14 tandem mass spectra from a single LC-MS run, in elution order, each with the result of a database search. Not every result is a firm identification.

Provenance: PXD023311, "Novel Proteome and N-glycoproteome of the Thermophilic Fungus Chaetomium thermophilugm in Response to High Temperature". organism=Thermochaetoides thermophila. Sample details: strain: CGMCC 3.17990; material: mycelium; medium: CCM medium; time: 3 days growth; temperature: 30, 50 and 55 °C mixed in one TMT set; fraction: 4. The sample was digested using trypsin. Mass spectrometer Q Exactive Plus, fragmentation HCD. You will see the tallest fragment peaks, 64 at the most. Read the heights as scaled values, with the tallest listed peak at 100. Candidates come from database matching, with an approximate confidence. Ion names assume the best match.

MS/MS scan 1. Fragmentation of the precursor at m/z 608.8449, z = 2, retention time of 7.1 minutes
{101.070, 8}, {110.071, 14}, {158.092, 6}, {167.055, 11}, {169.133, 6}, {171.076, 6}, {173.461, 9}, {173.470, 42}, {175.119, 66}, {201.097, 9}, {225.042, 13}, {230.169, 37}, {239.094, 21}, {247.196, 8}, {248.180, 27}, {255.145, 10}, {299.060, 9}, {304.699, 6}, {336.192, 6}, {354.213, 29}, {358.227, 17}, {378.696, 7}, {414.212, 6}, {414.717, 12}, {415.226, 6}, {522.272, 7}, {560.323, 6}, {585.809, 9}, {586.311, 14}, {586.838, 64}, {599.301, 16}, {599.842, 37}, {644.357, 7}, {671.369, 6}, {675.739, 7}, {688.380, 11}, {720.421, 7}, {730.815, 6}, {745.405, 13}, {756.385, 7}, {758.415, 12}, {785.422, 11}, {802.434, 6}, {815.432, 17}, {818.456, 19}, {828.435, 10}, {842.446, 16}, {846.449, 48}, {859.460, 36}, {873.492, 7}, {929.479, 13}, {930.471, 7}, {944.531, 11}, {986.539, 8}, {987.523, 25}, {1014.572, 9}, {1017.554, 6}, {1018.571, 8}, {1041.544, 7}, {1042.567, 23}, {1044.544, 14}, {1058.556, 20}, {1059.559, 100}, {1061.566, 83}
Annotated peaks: 101.070 -> imm Q; 158.092 -> y1-NH3; 175.119 -> y1; 230.169 -> tag ion; 354.213 -> y3-NH3; 358.227 -> b1; 560.323 -> b3; 599.842 -> prec-H2O++; 688.380 -> b4; 745.405 -> b5; 758.415 -> y7; 818.456 -> a6; 828.435 -> b6-H2O; 846.449 -> b6; 859.460 -> y8; 1014.572 -> a8; 1042.567 -> b8
Interpretation: [+229.1629]-QTTQGTPVR, 0.90
Mods: a TMT 6/10/11-plex tag on the N-terminus
Calculated mass: 1215.6774 Da
Precursor mass error: -1.8 ppm
Observed mass: 1215.675 Da

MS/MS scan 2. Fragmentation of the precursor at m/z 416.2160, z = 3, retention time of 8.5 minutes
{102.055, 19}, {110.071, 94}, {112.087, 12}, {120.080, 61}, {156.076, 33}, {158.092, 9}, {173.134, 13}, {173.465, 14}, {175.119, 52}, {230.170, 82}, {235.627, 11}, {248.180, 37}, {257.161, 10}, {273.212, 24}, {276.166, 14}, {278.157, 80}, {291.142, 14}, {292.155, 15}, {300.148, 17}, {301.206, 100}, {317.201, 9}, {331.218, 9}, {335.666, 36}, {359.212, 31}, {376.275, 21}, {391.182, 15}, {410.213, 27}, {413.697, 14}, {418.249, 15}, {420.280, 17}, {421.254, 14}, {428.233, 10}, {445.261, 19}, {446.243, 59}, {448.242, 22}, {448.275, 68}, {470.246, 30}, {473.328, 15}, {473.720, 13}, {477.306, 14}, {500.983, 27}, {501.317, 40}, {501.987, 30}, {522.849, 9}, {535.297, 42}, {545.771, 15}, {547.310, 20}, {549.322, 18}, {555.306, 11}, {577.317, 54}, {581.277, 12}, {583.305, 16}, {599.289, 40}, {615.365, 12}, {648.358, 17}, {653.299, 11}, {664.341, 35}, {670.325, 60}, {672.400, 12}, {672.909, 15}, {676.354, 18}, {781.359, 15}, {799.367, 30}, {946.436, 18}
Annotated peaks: 102.055 -> imm E; 110.071 -> imm H; 112.087 -> imm R-NH3; 120.080 -> imm F; 158.092 -> y1-NH3; 175.119 -> y1; 230.170 -> tag ion; 257.161 -> y2-NH3; 292.155 -> b3++; 331.218 -> a1; 359.212 -> b1; 410.213 -> prec-H2O+++; 413.697 -> b5++; 418.249 -> a2; 421.254 -> y3; 428.233 -> b2-H2O; 446.243 -> b2; 535.297 -> y4; 555.306 -> a3; 583.305 -> b3; 664.341 -> y5
Interpretation: [+229.1629]-ESHENFVR, 0.90
Mods: a TMT 6/10/11-plex tag on the N-terminus
Calculated mass: 1245.6305 Da
Precursor mass error: -3.5 ppm
Observed mass: 1245.626 Da

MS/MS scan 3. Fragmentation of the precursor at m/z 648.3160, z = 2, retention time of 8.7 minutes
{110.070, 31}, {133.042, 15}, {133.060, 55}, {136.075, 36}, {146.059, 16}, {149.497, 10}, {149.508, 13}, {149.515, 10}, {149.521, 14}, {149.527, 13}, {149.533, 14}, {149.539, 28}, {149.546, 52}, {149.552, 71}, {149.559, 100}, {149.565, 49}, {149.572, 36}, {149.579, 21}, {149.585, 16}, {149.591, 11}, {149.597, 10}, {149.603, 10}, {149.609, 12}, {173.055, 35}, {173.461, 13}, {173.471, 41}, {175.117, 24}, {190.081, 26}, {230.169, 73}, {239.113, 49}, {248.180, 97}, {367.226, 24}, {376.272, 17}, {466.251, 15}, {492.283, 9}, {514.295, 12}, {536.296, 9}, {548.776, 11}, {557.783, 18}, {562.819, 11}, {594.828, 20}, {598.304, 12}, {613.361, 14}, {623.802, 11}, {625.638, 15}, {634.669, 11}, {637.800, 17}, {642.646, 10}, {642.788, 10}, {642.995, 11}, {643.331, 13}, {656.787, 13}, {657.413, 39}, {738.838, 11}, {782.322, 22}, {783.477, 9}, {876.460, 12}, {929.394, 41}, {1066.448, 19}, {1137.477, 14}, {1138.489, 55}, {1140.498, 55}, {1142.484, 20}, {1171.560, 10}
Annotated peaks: 110.070 -> imm H; 133.042 -> imm C(cam); 175.117 -> y1; 230.169 -> tag ion; 367.226 -> b1; 514.295 -> b2; 613.361 -> b3; 782.322 -> y6; 929.394 -> y7
Interpretation: [+229.1629]-HFVSC[+57.0215]C[+57.0215]TR, 0.90
Mods: a TMT 6/10/11-plex tag on the N-terminus, carbamidomethylation on C5 and carbamidomethylation on C6
Calculated mass: 1294.6114 Da
Precursor mass error: +4.7 ppm
Observed mass: 1294.617 Da

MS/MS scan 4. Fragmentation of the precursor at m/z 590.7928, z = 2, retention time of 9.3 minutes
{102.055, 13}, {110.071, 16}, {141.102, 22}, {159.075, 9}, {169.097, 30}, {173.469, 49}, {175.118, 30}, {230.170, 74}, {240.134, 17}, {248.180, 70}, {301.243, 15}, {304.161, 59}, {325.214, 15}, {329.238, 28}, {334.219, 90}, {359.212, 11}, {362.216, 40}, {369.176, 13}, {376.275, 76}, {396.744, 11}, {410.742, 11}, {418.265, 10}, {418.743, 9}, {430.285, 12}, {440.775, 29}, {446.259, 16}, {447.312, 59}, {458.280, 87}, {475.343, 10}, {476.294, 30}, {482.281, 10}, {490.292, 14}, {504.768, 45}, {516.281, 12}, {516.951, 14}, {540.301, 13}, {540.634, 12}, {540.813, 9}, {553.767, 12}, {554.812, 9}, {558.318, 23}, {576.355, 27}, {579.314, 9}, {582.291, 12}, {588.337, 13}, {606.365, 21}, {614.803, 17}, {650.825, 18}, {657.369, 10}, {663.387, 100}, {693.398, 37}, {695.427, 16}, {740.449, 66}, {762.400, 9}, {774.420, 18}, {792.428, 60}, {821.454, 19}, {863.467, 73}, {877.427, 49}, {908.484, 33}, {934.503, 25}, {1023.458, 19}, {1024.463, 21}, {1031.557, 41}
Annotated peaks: 102.055 -> imm E; 175.118 -> y1; 230.170 -> tag ion; 301.243 -> a1; 304.161 -> y2; 329.238 -> b1; 588.337 -> b3; 762.400 -> b5; 877.427 -> b6
Interpretation: [+229.1629]-VMQSSDER, 0.70
Observed mass: 1179.571 Da

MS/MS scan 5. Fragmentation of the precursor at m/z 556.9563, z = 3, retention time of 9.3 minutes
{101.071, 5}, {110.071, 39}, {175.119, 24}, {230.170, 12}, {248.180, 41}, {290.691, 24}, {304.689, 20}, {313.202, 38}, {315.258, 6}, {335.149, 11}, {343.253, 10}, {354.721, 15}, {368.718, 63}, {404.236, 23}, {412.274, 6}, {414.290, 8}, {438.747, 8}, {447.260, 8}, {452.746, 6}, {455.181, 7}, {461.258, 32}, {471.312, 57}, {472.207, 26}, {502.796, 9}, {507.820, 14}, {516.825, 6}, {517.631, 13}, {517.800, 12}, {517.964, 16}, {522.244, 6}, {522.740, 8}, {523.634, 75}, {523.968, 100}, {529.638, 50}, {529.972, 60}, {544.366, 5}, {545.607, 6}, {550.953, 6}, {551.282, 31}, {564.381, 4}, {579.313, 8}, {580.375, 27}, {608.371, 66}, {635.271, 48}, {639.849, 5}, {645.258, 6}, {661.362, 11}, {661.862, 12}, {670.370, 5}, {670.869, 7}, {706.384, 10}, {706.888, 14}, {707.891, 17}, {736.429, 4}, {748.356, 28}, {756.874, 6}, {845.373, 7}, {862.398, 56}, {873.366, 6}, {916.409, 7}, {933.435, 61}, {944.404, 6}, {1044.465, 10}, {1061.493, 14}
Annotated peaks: 101.071 -> imm Q; 110.071 -> imm H; 175.119 -> y1; 230.170 -> tag ion; 304.689 -> b4++; 315.258 -> a1; 335.149 -> y2; 343.253 -> b1; 368.718 -> b5++; 404.236 -> b6++; 414.290 -> b2; 452.746 -> b7-NH3++; 455.181 -> y3-NH3; 461.258 -> b7++; 471.312 -> b3; 472.207 -> y3; 517.800 -> b8++; 522.740 -> y8-NH3++; 550.953 -> prec-H2O+++; 551.282 -> prec-NH3+++; 580.375 -> a4; 608.371 -> b4; 635.271 -> y4; 736.429 -> b5; 748.356 -> y5; 845.373 -> y6-NH3; 862.398 -> y6; 916.409 -> y7-NH3; 933.435 -> y7; 1044.465 -> y8-NH3; 1061.493 -> y8
Interpretation: [+229.1629]-IAGHQANLYHC[+57.0215]R, 0.99
Mods: a TMT 6/10/11-plex tag on the N-terminus and carbamidomethylation on C11
Calculated mass: 1667.8517 Da
Precursor mass error: -2.8 ppm
Observed mass: 1667.847 Da

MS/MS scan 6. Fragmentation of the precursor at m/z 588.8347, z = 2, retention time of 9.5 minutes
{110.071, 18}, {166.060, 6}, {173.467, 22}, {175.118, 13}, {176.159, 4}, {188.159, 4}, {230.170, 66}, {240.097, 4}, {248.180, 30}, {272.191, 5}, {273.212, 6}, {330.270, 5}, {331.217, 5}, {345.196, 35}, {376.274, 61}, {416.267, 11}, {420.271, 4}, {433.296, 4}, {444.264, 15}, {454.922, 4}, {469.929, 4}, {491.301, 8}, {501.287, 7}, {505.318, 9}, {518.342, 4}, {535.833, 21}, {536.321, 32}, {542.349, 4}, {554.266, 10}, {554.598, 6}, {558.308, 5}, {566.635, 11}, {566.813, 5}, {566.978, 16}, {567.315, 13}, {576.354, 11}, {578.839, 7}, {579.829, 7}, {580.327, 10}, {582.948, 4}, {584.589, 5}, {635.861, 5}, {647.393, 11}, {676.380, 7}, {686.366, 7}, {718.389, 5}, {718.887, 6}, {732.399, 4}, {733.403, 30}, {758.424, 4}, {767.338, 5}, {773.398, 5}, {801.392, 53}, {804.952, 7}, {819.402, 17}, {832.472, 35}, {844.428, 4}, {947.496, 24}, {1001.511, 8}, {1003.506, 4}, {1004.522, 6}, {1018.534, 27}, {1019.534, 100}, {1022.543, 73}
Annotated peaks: no assignments
Interpretation: no peptide assigned
Observed mass: 1175.655 Da

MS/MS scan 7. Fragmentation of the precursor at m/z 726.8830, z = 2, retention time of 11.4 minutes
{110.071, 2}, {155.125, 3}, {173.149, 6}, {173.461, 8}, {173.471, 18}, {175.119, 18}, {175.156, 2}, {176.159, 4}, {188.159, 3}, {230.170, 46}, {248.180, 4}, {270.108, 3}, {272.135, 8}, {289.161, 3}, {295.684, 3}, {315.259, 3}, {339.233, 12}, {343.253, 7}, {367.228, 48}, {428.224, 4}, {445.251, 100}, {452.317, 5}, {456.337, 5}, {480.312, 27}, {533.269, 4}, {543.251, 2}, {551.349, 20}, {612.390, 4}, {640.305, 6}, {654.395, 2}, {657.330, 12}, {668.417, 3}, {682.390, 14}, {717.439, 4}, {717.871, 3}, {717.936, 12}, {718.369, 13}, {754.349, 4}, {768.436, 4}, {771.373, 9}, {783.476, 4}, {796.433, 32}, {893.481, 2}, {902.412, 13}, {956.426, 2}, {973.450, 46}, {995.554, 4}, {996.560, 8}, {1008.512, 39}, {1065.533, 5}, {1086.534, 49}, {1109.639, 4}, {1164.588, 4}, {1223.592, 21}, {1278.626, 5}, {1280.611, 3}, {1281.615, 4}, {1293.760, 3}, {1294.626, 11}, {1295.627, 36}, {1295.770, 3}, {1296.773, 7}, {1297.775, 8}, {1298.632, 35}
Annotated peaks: 110.071 -> imm H; 175.119 -> y1; 230.170 -> tag ion; 270.108 -> internal PDG; 272.135 -> y2-NH3; 289.161 -> y2; 339.233 -> a1; 367.228 -> b1; 428.224 -> y4-NH3; 445.251 -> y4; 452.317 -> a2; 480.312 -> b2; 533.269 -> b8++; 543.251 -> y5-NH3; 551.349 -> b3; 640.305 -> y6-NH3; 654.395 -> a4; 657.330 -> y6; 682.390 -> b4; 717.871 -> prec-H2O++; 718.369 -> prec-NH3++; 754.349 -> y7-NH3; 768.436 -> a5; 771.373 -> y7; 796.433 -> b5; 893.481 -> b6; 902.412 -> y8; 956.426 -> y9-NH3; 973.450 -> y9; 1008.512 -> b7; 1065.533 -> b8; 1086.534 -> y10
Interpretation: [+229.1629]-HIAMNPDGVNR, 0.99
Mods: a TMT 6/10/11-plex tag on the N-terminus
Calculated mass: 1451.7506 Da
Precursor mass error: +0.6 ppm
Observed mass: 1451.751 Da

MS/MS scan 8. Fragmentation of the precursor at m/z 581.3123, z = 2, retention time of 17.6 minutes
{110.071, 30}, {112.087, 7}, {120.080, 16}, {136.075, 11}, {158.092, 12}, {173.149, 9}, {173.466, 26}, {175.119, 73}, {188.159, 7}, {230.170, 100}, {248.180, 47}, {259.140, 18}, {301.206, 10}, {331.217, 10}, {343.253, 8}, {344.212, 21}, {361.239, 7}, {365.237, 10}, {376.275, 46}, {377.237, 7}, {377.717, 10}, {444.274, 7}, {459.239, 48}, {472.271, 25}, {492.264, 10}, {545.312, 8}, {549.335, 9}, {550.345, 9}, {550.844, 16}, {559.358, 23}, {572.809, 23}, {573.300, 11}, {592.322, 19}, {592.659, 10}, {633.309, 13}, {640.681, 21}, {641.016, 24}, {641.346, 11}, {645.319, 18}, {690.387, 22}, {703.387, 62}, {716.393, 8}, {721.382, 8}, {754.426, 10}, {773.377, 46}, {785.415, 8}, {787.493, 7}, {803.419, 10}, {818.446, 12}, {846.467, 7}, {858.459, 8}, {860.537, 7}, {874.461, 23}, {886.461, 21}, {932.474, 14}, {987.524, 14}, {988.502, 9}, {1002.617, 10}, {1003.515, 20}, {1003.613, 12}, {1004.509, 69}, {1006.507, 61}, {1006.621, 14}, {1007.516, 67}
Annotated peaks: 112.087 -> imm R-NH3; 158.092 -> y1-NH3; 175.119 -> y1; 230.170 -> tag ion; 259.140 -> y2-NH3; 344.212 -> b1; 459.239 -> b2; 645.319 -> b3; 703.387 -> y5; 773.377 -> b4; 886.461 -> b5
Interpretation: [+229.1629]-NDWQLTR, 0.85
Mods: a TMT 6/10/11-plex tag on the N-terminus
Calculated mass: 1160.6141 Da
Precursor mass error: -3.5 ppm
Observed mass: 1160.610 Da

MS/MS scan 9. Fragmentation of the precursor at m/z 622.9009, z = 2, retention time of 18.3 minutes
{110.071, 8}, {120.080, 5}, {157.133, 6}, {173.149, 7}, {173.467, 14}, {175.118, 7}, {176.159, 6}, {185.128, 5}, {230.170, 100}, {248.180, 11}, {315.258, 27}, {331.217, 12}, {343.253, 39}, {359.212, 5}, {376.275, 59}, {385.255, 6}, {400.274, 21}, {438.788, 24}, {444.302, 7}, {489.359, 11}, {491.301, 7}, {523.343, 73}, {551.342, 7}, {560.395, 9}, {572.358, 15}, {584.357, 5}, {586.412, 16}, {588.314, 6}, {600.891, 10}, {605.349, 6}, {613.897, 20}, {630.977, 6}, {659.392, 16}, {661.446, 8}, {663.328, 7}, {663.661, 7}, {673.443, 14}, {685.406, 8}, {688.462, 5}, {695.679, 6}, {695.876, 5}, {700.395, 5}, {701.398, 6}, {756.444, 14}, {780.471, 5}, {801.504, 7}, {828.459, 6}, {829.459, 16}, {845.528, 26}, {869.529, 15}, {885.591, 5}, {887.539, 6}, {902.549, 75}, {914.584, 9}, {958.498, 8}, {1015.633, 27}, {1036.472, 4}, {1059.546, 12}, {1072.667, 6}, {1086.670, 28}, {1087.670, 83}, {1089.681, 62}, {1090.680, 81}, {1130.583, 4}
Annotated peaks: 230.170 -> tag ion; 315.258 -> a1; 343.253 -> b1; 376.275 -> y1; 400.274 -> b2; 489.359 -> y2; 560.395 -> y3; 584.357 -> b4; 613.897 -> prec-H2O++; 661.446 -> y4; 685.406 -> b5; 756.444 -> b6; 845.528 -> y6; 869.529 -> b7; 902.549 -> y7
Interpretation: [+229.1629]-IGPSTALK[+229.1629], 0.85
Mods: a TMT 6/10/11-plex tag on the N-terminus and a TMT 6/10/11-plex tag on K8
Calculated mass: 1243.7906 Da
Precursor mass error: -2.7 ppm
Observed mass: 1243.787 Da

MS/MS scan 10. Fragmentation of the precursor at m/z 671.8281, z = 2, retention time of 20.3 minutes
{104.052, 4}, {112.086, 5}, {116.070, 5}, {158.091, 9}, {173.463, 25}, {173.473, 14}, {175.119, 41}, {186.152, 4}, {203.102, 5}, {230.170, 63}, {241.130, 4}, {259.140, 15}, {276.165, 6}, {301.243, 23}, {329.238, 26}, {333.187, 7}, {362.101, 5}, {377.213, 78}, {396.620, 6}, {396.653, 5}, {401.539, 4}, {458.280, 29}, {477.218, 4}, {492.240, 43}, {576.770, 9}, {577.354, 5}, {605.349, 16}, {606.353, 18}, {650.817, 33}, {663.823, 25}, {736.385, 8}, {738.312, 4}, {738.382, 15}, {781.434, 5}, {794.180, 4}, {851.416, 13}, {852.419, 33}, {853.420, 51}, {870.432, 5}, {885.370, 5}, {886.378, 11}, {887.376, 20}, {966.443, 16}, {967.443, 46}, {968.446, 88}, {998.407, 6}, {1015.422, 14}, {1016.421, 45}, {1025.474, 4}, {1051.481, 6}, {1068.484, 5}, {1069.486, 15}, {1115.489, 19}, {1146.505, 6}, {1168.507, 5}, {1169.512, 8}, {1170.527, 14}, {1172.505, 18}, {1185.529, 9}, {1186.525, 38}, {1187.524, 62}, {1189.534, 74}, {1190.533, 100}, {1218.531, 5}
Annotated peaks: 104.052 -> imm M; 112.086 -> imm R-NH3; 158.091 -> y1-NH3; 175.119 -> y1; 230.170 -> tag ion; 259.140 -> y2-NH3; 276.165 -> y2; 301.243 -> a1; 329.238 -> b1; 362.101 -> internal MDD; 377.213 -> y3; 458.280 -> b2; 492.240 -> y4; 577.354 -> a3; 605.349 -> b3; 736.385 -> b4; 738.312 -> y6; 851.416 -> b5; 885.370 -> y7; 966.443 -> b6
Interpretation: [+229.1629]-VEFMDDTTR, 0.99
Mods: a TMT 6/10/11-plex tag on the N-terminus
Calculated mass: 1341.6438 Da
Precursor mass error: -1.6 ppm
Observed mass: 1341.642 Da

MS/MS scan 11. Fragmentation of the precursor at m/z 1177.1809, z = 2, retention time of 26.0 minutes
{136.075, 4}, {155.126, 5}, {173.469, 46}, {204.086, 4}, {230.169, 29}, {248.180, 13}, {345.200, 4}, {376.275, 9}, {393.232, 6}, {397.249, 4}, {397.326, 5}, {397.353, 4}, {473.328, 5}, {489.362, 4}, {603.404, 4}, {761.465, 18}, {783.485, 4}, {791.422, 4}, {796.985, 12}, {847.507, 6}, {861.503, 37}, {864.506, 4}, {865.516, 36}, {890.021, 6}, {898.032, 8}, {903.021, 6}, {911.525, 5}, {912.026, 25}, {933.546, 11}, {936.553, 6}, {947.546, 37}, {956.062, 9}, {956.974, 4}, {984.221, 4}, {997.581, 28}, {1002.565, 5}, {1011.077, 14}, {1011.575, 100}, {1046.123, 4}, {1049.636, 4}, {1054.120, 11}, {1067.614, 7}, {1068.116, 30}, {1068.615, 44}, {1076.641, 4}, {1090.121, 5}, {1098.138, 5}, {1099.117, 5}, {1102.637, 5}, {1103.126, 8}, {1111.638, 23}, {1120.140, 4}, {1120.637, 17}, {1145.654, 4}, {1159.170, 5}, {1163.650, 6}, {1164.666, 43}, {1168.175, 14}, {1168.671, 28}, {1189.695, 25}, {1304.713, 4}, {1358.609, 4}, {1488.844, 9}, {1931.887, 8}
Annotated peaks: 136.075 -> imm Y; 230.169 -> tag ion; 393.232 -> b1; 761.465 -> b7++; 796.985 -> b8++; 847.507 -> b3-H2O; 861.503 -> b9++; 865.516 -> b3; 903.021 -> b10-H2O++; 912.026 -> b10++; 936.553 -> b4; 947.546 -> b11++; 1002.565 -> b12-H2O++; 1011.575 -> b12++; 1049.636 -> b5; 1068.116 -> b13++; 1068.615 -> b13++ iso1; 1102.637 -> b14-H2O++; 1103.126 -> b14-NH3++; 1111.638 -> b14++; 1164.666 -> b6; 1168.175 -> prec-H2O++; 1168.671 -> prec-NH3++; 1189.695 -> y9; 1304.713 -> y10; 1488.844 -> y12
Interpretation: [+229.1629]-YK[+229.1629]DALDK[+229.1629]AETAQLSI, 0.99
Mods: a TMT 6/10/11-plex tag on the N-terminus, a TMT 6/10/11-plex tag on K2 and a TMT 6/10/11-plex tag on K7
Calculated mass: 2352.3509 Da
Precursor mass error: -1.6 ppm
Observed mass: 2352.347 Da

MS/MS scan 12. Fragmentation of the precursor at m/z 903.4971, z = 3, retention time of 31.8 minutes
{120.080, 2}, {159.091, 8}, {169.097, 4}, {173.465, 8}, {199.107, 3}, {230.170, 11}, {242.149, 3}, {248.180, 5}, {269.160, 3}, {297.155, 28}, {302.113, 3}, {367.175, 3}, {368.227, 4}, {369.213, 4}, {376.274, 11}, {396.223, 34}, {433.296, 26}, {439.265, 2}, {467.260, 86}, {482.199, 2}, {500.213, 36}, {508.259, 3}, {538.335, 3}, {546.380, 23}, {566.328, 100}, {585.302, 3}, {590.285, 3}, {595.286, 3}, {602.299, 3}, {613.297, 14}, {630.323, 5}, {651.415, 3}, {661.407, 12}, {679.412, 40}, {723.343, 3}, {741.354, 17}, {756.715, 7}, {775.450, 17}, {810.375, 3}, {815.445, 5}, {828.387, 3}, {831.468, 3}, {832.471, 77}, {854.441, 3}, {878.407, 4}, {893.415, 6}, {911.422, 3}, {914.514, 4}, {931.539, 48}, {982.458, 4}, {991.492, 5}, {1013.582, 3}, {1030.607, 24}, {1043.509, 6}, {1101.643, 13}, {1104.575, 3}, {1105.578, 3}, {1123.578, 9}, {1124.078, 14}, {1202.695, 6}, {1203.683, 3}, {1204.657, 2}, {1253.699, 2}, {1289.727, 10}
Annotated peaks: no assignments
Interpretation: unknown
Observed mass: 2707.469 Da

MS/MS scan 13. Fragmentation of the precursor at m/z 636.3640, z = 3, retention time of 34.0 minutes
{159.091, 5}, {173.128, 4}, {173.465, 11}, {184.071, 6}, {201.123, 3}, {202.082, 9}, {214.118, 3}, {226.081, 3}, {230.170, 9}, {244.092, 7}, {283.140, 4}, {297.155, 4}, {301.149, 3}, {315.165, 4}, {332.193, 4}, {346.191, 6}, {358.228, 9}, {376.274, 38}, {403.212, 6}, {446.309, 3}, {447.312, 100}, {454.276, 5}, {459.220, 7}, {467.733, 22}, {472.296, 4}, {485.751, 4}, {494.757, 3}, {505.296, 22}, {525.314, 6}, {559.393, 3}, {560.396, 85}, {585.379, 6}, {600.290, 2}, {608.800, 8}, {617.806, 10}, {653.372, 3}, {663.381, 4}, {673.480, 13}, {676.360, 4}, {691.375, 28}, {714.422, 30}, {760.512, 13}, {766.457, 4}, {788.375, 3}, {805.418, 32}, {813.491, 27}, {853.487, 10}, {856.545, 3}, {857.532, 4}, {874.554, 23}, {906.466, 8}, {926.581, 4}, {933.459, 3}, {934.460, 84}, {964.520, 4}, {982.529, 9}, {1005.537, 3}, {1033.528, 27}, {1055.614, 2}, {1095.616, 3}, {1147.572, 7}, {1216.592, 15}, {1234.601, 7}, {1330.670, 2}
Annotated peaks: 159.091 -> imm W; 173.128 -> internal SL-CO; 184.071 -> internal NS-H2O; 201.123 -> internal SL; 202.082 -> internal NS; 214.118 -> internal VN; 226.081 -> internal NE-H2O; 230.170 -> tag ion; 244.092 -> internal NE; 283.140 -> internal VNS-H2O; 297.155 -> internal NSL-H2O; 301.149 -> internal VNS; 315.165 -> internal NSL; 358.228 -> b1; 376.274 -> y1; 447.312 -> y2; 505.296 -> b2; 560.396 -> y3; 663.381 -> a3; 673.480 -> y4; 691.375 -> b3; 760.512 -> y5; 805.418 -> b4; 856.545 -> y6-H2O; 857.532 -> y6-NH3; 874.554 -> y6; 906.466 -> a5; 934.460 -> b5; 1005.537 -> a6; 1033.528 -> b6; 1147.572 -> b7; 1216.592 -> b8-H2O; 1234.601 -> b8; 1330.670 -> b9-NH3
Interpretation: [+229.1629]-QFWNEVNSLIAK[+229.1629], 0.99
Mods: a TMT 6/10/11-plex tag on the N-terminus and a TMT 6/10/11-plex tag on K12
Calculated mass: 1906.0718 Da
Precursor mass error: -0.9 ppm
Observed mass: 1906.070 Da

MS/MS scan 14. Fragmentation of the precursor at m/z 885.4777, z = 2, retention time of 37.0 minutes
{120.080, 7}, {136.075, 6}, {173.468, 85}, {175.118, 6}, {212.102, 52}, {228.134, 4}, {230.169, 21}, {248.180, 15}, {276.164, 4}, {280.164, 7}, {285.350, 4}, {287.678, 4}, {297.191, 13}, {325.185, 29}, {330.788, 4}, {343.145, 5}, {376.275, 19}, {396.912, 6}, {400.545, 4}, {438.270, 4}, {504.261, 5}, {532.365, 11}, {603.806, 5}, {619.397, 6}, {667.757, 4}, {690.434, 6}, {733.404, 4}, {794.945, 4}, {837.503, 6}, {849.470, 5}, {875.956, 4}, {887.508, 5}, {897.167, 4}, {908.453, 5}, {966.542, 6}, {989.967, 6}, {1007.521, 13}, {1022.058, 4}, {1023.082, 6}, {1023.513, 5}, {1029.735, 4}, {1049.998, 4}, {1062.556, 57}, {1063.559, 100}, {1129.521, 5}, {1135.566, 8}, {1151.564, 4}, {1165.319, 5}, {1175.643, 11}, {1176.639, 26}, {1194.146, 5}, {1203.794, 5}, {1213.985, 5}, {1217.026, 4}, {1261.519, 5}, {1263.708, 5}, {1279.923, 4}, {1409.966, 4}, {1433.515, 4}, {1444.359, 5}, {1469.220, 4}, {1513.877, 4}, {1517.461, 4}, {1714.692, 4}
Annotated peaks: no assignments
Interpretation: unidentified
Observed mass: 1768.941 Da